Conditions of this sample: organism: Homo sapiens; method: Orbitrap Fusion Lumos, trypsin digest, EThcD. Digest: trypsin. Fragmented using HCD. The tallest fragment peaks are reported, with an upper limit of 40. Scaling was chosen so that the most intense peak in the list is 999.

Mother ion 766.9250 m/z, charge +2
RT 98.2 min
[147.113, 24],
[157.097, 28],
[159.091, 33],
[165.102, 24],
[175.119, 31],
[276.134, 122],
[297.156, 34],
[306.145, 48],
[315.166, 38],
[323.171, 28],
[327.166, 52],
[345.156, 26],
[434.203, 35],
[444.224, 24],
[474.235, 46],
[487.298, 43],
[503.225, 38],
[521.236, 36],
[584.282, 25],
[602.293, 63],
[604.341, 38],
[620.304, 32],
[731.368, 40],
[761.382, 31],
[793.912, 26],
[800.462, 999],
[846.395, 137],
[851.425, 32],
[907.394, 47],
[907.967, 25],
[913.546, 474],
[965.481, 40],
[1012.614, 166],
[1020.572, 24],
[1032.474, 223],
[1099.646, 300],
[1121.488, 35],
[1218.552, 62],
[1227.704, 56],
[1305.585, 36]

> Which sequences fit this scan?
SAFQSVIPVSTGLAR
Probability: 99%
Competing matches: none

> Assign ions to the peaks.
- 800.462: y8
- 913.546: y9
- 1099.646: y11
- 1012.614: y10
- 276.134: FQ internal
- 602.293: b6-H2O
- 1227.704: y12
- 306.145: b3
- 604.341: y6
- 503.225: b5-H2O
- 521.236: b5
- 434.203: b4
- 620.304: b6
- 175.119: y1
Looks chimeric with: VGASWWDEDAGALR/2 at m/z 766.86, with b2 157.097, b4 315.166, y5 487.298, y7 731.368, y8 846.395, y9 1032.474, y10 1218.552, y11 1305.585